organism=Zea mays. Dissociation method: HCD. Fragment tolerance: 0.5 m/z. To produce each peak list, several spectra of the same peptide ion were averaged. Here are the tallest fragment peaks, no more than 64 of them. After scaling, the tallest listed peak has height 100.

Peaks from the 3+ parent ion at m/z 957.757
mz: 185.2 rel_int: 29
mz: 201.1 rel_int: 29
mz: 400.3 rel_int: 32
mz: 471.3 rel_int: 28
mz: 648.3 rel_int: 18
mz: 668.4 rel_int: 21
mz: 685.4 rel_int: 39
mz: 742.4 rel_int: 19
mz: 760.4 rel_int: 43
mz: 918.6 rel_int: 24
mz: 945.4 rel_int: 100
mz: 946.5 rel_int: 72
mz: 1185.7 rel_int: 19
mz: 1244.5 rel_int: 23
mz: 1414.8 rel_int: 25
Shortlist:
1. DFHAC(cam)QWPSDLTNDDEALALYFDK (60%)
2. none of these (40%)
Ions assigned:
y5 685.4
b3 400.3
b4 471.3
b7 945.4
b10 1244.5
y5-17 668.4
b6-17 742.4
b7 isotope 946.5